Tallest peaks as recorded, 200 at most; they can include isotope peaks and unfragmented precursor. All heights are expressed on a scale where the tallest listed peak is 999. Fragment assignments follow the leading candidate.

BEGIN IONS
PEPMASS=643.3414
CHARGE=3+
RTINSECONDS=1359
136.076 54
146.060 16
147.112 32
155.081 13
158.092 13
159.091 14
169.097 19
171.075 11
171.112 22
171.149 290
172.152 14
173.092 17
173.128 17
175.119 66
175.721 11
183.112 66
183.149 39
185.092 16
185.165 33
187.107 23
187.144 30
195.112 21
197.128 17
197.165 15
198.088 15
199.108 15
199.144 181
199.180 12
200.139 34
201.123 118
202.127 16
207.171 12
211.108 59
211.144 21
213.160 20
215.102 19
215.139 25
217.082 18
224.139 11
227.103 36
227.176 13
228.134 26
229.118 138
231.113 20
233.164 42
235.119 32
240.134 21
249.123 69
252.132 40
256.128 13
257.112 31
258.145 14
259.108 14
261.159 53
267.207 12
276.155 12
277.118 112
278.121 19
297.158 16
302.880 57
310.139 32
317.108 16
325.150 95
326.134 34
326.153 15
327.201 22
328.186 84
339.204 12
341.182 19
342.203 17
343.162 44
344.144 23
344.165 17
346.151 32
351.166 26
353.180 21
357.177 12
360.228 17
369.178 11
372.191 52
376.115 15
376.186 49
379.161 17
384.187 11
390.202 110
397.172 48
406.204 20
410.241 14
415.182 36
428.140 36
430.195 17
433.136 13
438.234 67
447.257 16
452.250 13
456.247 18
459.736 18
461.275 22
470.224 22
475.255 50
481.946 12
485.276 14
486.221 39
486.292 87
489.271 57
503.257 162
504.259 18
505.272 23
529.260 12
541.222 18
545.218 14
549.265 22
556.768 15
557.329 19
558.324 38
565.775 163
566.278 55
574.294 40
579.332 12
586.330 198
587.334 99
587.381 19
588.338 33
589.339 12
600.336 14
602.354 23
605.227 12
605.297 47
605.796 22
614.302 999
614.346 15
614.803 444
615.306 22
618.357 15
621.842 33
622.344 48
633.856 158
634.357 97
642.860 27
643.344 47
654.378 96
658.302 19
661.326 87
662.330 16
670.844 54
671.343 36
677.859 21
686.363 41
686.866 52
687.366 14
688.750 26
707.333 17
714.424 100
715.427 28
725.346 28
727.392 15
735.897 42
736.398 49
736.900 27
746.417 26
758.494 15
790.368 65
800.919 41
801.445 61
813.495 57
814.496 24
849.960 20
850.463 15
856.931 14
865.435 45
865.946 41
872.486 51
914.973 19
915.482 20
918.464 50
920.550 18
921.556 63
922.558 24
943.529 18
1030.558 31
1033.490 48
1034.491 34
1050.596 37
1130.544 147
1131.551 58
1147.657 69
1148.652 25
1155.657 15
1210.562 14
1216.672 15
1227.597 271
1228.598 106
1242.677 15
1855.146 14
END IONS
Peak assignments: 175.119 y_1+ +R, 406.204 y_4+ +SSG, 503.257 y_5+ +P, 252.132 y_5++, 574.294 y_6+ +A, 661.326 y_7+ +S, 790.368 y_8+ +E, 918.464 y_9+ +K, 459.736 y_9++, 1033.490 y_10+ +D, 1130.544 y_11+ +P, 565.775 y_11++, 1227.597 y_12+ +P, 614.302 y_12++, 670.844 y_13++ +L, 727.392 y_14++ +L, 800.919 y_15++ +F, 865.435 y_16++ +E, 914.973 y_17++ +V, 199.144 b_2+ +VV, 328.186 b_3+ +E, 475.255 b_4+ +F, 158.092 y_1-NH3+, 556.768 y_11-H2O++, 1210.562 y_12-NH3+, 605.297 y_12-H2O++, 856.931 y_16-NH3++, 171.149 a_2+, 447.257 a_4+, 643.344 precursor+++, 169.097 int AP, 183.149 int LP-CO, 185.092 int PS, 195.112 int PP, 199.180 int LL-CO, 201.123 int VE-CO, 211.108 int VE-H2O, 211.144 int LP, 217.082 int ES, 227.176 int LL, 229.118 int VE, 233.164 int FL-CO, 240.134 int KE-H2O, 249.123 int EF-CO, 256.128 int SAP, 258.145 int KE, 259.108 int EF-H2O, 261.159 int FL, 277.118 int EF, 310.139 int PPD, 341.182 int PDK, 343.162 int SAPS, 372.191 int EFL-H2O, 376.186 int VEF, 390.202 int EFL, 438.234 int PPDK, 470.224 int PDKE, 489.271 int VEFL, 172.152 a_2+ M+1, 202.127 int VE-CO M+1, 278.121 int EF M+1, 344.165 int SAPS M+1, 504.259 y_5+ M+1, 566.278 y_11++ M+1, 605.796 y_12-H2O++ M+1, 614.803 y_12++ M+1, 615.306 y_12++ M+2, 662.330 y_7+ M+1, 671.343 y_13++ M+1, 915.482 y_17++ M+1, 1034.491 y_10+ M+1, 1131.551 y_11+ M+1, 1228.598 y_12+ M+1
Proposed sequence: VVEFLLPPDKESAPSSGR (99%)
PTMs: none
Chemical formula: C86H138N22O28
Theoretical neutral mass: 1927.0051 Da
Error: -1.4 ppm
Source protein: Perilipin-1 (Plin1, Q8CGN5)
Position in protein: 187-204
Observed mass: 1927.002 Da

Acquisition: The sample was sourced from Mus musculus. Recorded for this sample: treatment: IgG control pull-down. For digestion, trypsin was used. Fragmentation: HCD; instrument: Q Exactive.